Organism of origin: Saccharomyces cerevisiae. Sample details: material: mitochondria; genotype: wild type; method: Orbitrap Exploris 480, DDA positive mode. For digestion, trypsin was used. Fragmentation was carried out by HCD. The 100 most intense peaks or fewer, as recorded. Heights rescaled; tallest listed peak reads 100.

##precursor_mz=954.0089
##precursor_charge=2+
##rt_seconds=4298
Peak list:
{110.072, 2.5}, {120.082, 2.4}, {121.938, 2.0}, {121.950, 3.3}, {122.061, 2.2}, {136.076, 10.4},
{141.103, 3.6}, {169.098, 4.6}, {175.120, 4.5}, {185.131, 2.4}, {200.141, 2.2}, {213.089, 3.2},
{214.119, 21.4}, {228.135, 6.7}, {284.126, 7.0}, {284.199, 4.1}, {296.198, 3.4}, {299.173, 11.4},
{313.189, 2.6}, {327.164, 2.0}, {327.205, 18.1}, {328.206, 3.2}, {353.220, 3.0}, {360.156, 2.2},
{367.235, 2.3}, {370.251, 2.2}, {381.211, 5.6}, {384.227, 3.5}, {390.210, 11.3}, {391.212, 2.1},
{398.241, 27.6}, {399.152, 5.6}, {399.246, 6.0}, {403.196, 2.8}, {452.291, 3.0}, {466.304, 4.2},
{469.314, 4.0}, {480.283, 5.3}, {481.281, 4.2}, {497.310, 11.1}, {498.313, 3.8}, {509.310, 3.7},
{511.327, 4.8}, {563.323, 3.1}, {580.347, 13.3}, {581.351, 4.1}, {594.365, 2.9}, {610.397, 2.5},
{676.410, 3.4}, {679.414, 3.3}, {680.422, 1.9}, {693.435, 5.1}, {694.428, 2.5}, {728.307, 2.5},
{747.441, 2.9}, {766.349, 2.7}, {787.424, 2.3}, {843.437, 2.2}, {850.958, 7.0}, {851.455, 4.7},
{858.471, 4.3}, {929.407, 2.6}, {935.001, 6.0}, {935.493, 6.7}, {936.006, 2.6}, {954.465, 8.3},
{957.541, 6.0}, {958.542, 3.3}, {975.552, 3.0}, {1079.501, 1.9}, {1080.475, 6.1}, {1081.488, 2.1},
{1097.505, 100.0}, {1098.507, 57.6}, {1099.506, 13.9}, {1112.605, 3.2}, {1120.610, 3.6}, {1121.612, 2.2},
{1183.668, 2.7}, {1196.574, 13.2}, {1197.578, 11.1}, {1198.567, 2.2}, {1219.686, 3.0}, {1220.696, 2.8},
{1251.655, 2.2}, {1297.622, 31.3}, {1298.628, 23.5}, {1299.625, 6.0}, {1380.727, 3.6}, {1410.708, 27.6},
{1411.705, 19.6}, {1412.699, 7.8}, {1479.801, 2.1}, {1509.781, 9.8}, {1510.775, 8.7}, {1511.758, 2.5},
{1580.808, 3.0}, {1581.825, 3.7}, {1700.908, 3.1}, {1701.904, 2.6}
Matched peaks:
- 175.12: y1
- 390.21: y3
- 766.35: y6
- 929.41: y7
- 1097.51: y9
- 1196.57: y10
- 1297.62: y11
- 1410.71: y12
- 1509.78: y13
- 1580.81: y14
- 214.12: b2
- 327.21: b3
- 398.24: b4
- 497.31: b5
- 610.40: b6
- 1079.50: y9-18
- 1080.48: y9-17
- 381.21: b4-17
- 480.28: b5-17
- 693.44: b7-18
- 469.31: a5
- 141.10: int. PA-28
- 169.10: int. PA
- 185.13: int. LA
- 200.14: int. NL-28
- 228.14: int. NL
- 284.20: int. LAV
- 299.17: int. NLA
- 120.08: Imm-F
- 136.08: Imm-Y
- 328.21: b3 M+1
- 391.21: y3 M+1
- 399.25: b4 M+1
- 498.31: b5 M+1
- 1081.49: y9-17 M+1
- 1098.51: y9 M+1
- 1099.51: y9 M+2
- 1197.58: y10 M+1
- 1298.63: y11 M+1
- 1299.63: y11 M+2
- 1411.71: y12 M+1
- 1412.70: y12 M+2
- 1510.78: y13 M+1
Peptide call: VNLAVITVPAYFNDSQR, probability 99%
PTMs: none | Source protein: Iron-sulfur cluster biogenesis chaperone, mitochondrial (SSQ1, Q05931) | Position in protein: 175-191 | Measured neutral mass: 1906.003 Da | Residues the ladder does not order: V1-N2, P9-A10, F12-D14, S15-Q16